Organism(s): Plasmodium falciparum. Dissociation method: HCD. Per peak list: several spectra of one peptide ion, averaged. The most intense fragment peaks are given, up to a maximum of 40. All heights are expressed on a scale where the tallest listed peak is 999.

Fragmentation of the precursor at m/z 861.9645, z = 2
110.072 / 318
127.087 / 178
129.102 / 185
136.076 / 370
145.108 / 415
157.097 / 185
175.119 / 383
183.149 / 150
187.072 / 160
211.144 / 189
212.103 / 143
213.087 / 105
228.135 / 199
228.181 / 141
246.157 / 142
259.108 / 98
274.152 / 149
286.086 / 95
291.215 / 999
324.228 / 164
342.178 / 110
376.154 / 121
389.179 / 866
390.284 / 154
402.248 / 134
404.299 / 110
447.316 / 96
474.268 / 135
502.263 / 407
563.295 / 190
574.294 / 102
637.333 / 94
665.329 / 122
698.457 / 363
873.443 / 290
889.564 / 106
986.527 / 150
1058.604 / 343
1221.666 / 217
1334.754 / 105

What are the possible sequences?
[+144.1021]-EDLYSC[+57.0215]IPILLSR (0.99)

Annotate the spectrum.
* 136.076 = Imm-Y
* 145.108 = tag ion
* 175.119 = y1
* 183.149 = internal IP-CO
* 211.144 = internal IP
* 246.157 = a1
* 274.152 = b1
* 324.228 = internal IPI
* 389.179 = b2
* 474.268 = a3
* 502.263 = b3
* 637.333 = a4
* 665.329 = b4
* 698.457 = y6
* 1058.604 = y9
* 1221.666 = y10
* 1334.754 = y11

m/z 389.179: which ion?
The signal at m/z 389.179 corresponds to b2, namely the first 2 residues (ED), charge 1+.